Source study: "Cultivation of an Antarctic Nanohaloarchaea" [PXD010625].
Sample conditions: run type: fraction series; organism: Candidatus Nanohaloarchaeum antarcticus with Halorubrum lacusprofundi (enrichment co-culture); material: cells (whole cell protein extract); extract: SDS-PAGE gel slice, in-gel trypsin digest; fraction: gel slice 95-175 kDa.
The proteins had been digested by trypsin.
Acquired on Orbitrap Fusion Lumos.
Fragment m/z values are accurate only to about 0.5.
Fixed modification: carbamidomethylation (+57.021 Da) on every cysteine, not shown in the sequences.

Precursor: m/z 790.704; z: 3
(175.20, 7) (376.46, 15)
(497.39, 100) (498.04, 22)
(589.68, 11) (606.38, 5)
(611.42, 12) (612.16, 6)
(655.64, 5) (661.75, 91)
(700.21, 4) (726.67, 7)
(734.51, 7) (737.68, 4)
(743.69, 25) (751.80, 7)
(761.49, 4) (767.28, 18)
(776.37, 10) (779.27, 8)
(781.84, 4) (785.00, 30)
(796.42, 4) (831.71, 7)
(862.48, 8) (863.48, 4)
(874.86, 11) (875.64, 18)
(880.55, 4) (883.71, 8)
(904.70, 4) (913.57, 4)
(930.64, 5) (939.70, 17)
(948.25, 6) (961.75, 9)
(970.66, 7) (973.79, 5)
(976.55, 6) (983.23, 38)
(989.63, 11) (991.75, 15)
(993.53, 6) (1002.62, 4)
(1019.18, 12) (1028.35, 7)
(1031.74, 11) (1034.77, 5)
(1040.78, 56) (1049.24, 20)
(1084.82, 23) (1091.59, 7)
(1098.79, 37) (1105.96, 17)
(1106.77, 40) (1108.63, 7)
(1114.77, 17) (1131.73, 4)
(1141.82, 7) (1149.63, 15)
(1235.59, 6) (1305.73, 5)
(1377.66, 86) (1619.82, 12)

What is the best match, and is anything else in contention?
AAMDSESARTEIDLEQYRER (confident)

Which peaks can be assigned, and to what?
175.20 = y1 | 376.46 = y5^2+ | 497.39 = y7^2+ | 589.68 = y14^3+ | 606.38 = y4-NH3 | 611.42 = y9^2+ | 661.75 = y16^3+ | 726.67 = y11^2+ | 734.51 = y5-NH3 | 743.69 = y18^3+ | 767.28 = y19^3+ | 785.00 = prec-H2O^3+ | 862.48 = y6-H2O | 874.86 = b16^2+ or y14-H2O^2+ | 880.55 = y6 | 883.71 = y14^2+ | 948.25 = y15^2+ | 976.55 = y7-NH3 | 991.75 = y16^2+ | 993.53 = y7 | 1002.62 = b10-H2O | 1049.24 = y17^2+ | 1091.59 = y8-NH3 | 1098.79 = b19^2+ | 1105.96 = y18-H2O^2+ or y18-NH3^2+ | 1108.63 = y8 | 1114.77 = y18^2+ | 1149.63 = b11 | 1377.66 = b13 | 1619.82 = b15

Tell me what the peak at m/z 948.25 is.
m/z 948.25 = y15^2+; the last 15 residues (ESARTEIDLEQYRER), charge 2+.

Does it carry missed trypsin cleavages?
Missed sites: 2, after R9 and R18.